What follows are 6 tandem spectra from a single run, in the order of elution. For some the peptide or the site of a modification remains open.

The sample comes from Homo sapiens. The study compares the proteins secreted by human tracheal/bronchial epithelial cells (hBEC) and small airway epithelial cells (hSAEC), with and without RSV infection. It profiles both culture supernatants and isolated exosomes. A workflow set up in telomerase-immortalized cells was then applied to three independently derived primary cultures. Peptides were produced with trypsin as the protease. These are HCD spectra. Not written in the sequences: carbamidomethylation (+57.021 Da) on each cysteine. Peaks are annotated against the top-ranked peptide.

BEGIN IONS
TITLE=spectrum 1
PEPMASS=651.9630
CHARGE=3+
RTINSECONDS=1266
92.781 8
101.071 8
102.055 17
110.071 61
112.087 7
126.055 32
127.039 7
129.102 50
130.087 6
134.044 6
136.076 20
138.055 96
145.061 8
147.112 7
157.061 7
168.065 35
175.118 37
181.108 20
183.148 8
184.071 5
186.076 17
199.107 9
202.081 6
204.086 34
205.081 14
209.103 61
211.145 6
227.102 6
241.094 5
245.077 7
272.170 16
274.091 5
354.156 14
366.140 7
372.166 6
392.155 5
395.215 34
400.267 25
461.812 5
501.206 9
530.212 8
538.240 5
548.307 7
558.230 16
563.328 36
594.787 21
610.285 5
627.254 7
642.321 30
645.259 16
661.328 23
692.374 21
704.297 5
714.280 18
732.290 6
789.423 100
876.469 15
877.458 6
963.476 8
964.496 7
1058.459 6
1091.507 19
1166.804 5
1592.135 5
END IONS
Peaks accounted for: 789.423 y6 | 110.071 imm H | 209.103 b2 | 129.102 y1-H2O | 563.328 y4 | 395.215 y6^2 | 400.267 y3 | 692.374 y5 | 136.076 imm Y | 181.108 a2 | 714.280 b7-H2O | 102.055 imm E | 645.259 b6 | 558.230 b5 | 876.469 y7 | 354.156 b3-H2O | 199.107 internal PE-CO | 501.206 b4 | 530.212 b11-H2O^2 | 145.061 internal GS | 963.476 y8 | 112.087 imm R-NH3 | 627.254 b6-H2O | 147.112 y1 | 732.290 b7 | 227.102 internal PE | 372.166 b3 | 202.081 internal NS | 130.087 y1-NH3 | 184.071 internal NS-H2O | 704.297 a7
Interpretation: HAYEGSSSGNSSPEYPRK via the M+1 peak
Estimated confidence: 90%
From protein: Collagen alpha-1(XVII) chain (COL17A1, Q9UMD9) | Position in protein: 107-124 | Protein's organism: Homo sapiens

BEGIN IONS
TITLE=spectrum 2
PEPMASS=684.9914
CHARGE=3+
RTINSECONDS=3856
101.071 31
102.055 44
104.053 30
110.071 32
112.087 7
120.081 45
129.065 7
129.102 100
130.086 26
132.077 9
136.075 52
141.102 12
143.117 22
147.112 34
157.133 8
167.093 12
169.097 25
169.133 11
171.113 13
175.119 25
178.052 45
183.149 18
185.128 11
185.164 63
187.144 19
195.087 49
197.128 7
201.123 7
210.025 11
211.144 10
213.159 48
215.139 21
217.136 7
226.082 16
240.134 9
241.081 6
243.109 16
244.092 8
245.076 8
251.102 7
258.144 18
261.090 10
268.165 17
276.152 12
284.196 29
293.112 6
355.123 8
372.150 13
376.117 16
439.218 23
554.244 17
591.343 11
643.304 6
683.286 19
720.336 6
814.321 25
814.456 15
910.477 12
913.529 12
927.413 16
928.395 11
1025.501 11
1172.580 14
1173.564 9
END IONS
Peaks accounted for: 129.102 y1-H2O | 185.164 a2 | 136.075 imm Y | 213.159 b2 | 102.055 imm E | 147.112 y1 | 101.071 imm Q | 104.053 imm M | 284.196 b3 | 130.086 y1-NH3 | 814.321 y6 | 439.218 y3 | 683.286 y5 | 258.144 y2-H2O | 554.244 y4 | 927.413 y7 | 376.117 internal MED | 372.150 internal NQE | 276.152 y2
Interpretation: VLAVNQENEQLMEDYEK via the M+1 peak
Estimated confidence: 75%
Close rivals: VLAVN[Deamidated]QENEQLMEDYEK, 5%; anything else, 20%

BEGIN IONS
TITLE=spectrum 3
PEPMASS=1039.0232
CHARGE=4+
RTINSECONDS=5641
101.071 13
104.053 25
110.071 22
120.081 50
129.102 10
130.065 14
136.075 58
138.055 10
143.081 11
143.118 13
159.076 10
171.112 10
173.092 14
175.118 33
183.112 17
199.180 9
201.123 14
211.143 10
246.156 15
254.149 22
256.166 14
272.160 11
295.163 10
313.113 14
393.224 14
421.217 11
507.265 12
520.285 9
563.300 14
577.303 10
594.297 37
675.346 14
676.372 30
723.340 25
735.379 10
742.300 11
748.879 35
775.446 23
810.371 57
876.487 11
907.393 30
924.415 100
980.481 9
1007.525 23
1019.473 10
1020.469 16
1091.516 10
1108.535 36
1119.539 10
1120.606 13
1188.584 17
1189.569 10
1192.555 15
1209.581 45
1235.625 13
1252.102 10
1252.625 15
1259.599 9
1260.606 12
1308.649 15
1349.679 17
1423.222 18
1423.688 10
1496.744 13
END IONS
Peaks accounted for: 924.415 y8 | 810.371 y7 | 120.081 imm F | 1209.581 y11 | 594.297 y5 | 1108.535 y10 | 748.879 b14^2 | 175.118 y1 | 907.393 y8-NH3 | 676.372 b7 | 723.340 y6 | 104.053 imm M | 775.446 b8 | 1007.525 b10 | 110.071 imm H | 254.149 internal LSA-H2O | 1349.679 b13 | 183.112 internal VT-H2O | 1020.469 y9-NH3 | 1308.649 y12 | 1192.555 y11-NH3 | 246.156 y2 | 393.224 y3 | 173.092 internal TA | 675.346 b13^2 | 256.166 b3 | 201.123 internal VT | 1496.744 b14 | 143.118 internal AV-CO | 101.071 imm Q | 1120.606 b11 | 1235.625 b12 | 507.265 y4 | 272.160 internal LSA | 421.217 internal PSHV | 143.081 b2 | 876.487 b9 | 577.303 b6 | 1091.516 y10-NH3 | 159.076 internal SA | 1019.473 y9-H2O | 211.143 internal LP | 171.112 internal AV | 520.285 internal PSHVV
Interpretation: AALPSHVVTMLDNFPTNLHPMSQLSAAVTALNSESNFAR via the M+1 peak
Estimated confidence: 60%
Close rivals: AALPSHVVTMLDNFPTN[Deamidated]LHPMSQLSAAVTALNSESNFAR, 20%; AALPSHVVTMLDNFPTNLHPMSQ[Deamidated]LSAAVTALNSESNFAR, 10%
From protein: Citrate synthase, mitochondrial (CS, O75390) | Position in protein: 145-183 | Protein's organism: Homo sapiens

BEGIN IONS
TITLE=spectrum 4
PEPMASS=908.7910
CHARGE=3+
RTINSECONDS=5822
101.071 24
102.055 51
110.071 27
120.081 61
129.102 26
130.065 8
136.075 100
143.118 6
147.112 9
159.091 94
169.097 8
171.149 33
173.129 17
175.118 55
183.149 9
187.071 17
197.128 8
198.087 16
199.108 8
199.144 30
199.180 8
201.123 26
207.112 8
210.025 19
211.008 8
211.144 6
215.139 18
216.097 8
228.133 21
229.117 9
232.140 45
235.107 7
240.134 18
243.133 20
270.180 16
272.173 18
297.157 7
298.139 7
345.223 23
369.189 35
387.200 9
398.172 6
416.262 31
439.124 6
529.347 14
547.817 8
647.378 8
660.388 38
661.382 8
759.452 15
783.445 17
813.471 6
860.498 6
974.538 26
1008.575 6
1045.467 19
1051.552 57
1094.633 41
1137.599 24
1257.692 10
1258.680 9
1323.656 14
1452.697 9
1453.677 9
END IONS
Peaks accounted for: 136.075 imm Y | 175.118 y1 | 102.055 imm E | 232.140 y2 | 660.388 y6 | 171.149 a2 | 416.262 y4 | 199.144 b2 | 974.538 y9 | 1137.599 y10 | 101.071 imm Q | 345.223 y3 | 1045.467 b10 | 270.180 b3 | 759.452 y7 | 1323.656 y12 | 529.347 y5 | 1452.697 y13 | 860.498 y8
Interpretation: VVAQSTNSEEIIEGEYNTVMLAIGR via the M+1 peak
Estimated confidence: 90%
From protein: Thioredoxin reductase 1, cytoplasmic (TXNRD1, Q16881) | Position in protein: 419-443 | Protein's organism: Homo sapiens

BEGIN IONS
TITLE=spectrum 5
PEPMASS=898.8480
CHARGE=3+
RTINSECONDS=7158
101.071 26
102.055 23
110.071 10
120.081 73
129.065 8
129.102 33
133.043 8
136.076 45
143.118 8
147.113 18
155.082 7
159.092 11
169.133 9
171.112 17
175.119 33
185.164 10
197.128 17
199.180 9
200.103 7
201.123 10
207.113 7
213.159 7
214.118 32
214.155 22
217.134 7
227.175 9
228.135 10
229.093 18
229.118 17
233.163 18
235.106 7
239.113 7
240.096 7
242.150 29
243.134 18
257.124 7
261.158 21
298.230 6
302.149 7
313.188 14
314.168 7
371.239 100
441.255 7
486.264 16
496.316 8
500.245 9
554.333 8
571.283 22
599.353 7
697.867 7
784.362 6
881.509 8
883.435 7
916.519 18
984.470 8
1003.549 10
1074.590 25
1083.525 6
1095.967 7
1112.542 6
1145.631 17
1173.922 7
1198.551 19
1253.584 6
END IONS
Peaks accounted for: 371.239 y3 | 120.081 imm F | 175.119 y1 | 242.150 b2 | 101.071 a1 | 1074.590 y10 | 102.055 imm E | 214.155 a2 | 916.519 y8 | 1145.631 y11 | 486.264 y4 | 1003.549 y9 | 881.509 b9 | 599.353 y5 | 314.168 internal LEA
Interpretation: QLLSPGTALILLEAQAASGFLLDPVR via the M+1 peak
Estimated confidence: 90%
From protein: Plectin (PLEC, Q15149) | Position in protein: 2856-2881 | Protein's organism: Homo sapiens

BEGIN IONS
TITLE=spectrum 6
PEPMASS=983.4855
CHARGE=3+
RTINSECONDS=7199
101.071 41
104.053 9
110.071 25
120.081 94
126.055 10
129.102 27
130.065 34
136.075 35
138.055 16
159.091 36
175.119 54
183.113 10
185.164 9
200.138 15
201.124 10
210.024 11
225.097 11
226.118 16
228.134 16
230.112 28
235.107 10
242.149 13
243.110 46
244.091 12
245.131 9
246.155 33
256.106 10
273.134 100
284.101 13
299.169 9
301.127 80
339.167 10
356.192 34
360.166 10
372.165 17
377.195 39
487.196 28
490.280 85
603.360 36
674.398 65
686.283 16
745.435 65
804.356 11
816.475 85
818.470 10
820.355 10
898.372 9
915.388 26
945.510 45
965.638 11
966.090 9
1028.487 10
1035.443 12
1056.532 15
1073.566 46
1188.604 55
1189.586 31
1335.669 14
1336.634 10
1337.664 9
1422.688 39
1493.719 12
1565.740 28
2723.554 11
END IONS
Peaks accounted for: 273.134 a2 | 120.081 imm F | 816.475 y8 | 490.280 y4 | 301.127 b2 | 745.435 y7 | 674.398 y6 | 1188.604 y11 | 175.119 y1 | 243.110 internal QN | 1073.566 y10 | 945.510 y9 | 101.071 imm Q | 1422.688 y13 | 377.195 y3 | 159.091 imm W | 603.360 y5 | 356.192 internal IQN | 246.155 y2 | 230.112 internal QT | 487.196 b4 | 915.388 b8 | 372.165 b3 | 228.134 internal NI | 686.283 b6 | 1056.532 y10-NH3 | 200.138 internal NI-CO | 1335.669 y12 | 242.149 internal QI | 284.101 b2-NH3 | 1493.719 y14 | 244.091 internal DQ | 235.107 internal SF | 1028.487 b9 | 360.166 y3-NH3 | 898.372 b8-NH3 | 245.131 internal LM | 299.169 internal NIA | 104.053 imm M
Interpretation: NWADAQTQIQNIAASFDQEAAAILMAR via the M+1 peak
Estimated confidence: 85%
Close rivals: anything else, 15%
From protein: Protein transport protein Sec23A (SEC23A, Q15436) | Position in protein: 502-528 | Protein's organism: Homo sapiens